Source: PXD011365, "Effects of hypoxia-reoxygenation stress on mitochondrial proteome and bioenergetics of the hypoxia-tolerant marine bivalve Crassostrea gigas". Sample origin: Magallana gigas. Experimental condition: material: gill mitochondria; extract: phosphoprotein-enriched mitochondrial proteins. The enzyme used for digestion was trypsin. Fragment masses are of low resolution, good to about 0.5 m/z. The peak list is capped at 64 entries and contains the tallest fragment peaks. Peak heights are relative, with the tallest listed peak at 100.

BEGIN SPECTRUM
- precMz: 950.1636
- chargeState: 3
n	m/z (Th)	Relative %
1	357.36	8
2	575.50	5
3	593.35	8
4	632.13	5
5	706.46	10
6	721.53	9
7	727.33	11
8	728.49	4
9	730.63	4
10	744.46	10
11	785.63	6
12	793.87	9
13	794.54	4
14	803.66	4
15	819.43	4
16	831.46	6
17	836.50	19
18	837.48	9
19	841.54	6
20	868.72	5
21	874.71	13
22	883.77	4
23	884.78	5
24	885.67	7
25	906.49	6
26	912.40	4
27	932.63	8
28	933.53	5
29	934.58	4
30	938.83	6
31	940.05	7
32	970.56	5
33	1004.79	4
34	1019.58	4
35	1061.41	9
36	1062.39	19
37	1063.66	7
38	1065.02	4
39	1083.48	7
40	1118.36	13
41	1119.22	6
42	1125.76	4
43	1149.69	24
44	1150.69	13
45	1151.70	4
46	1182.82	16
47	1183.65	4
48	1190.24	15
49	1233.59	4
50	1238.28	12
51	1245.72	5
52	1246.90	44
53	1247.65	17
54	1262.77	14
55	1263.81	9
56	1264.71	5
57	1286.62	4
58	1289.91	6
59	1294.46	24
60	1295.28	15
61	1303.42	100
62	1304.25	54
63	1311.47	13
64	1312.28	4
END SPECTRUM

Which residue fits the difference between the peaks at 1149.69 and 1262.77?
They sit 113.08 apart, and that matches leucine or isoleucine (L/I) (residue mass 113.08).

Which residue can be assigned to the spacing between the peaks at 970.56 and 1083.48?
Between the peaks lies a gap of 112.92, matching leucine or isoleucine (L/I), for which the residue mass is 113.08.

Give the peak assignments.
357.36 -> y3 +LPK | 721.53 -> y6 +NHL | 836.50 -> y7 +D | 1149.69 -> y10 +SLL | 575.50 -> y10++ | 1262.77 -> y11 +I | 803.66 -> y14++ +DEV | 940.05 -> y16++ +LC[Carbamidomethyl] | 1004.79 -> y17++ +E | 1061.41 -> y18++ +N | 1118.36 -> y19++ +L | 1182.82 -> y20++ +E | 1311.47 -> y22++ +EK | 727.33 -> b6 | 970.56 -> b8 +NE | 1083.48 -> b9 +L | 744.46 -> b12++ +C[Carbamidomethyl]DE | 1190.24 -> b20++ | 1303.42 -> b22++ +LL | 819.43 -> y7-NH3 | 932.63 -> y8-NH3 | 1245.72 -> y11-NH3 | 1294.46 -> b22-H2O++ | 793.87 -> b13++ or b20+++ | 874.71 -> y22+++ or y15-H2O++ | 1246.90 -> y21++ or b21++ | 728.49 -> b6 M+1 | 837.48 -> y7 M+1 | 933.53 -> y8-NH3 M+1 | 1150.69 -> y10 M+1 | 1263.81 -> y11 M+1

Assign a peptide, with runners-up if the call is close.
NIEKELNELC[Carbamidomethyl]DEVISLLDNHLLPK
How sure: 99%

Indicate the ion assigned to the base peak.
That peak, m/z 1303.42, is b22++: the first 22 residues (NIEKELNELCDEVISLLDNHLL), charge 2+.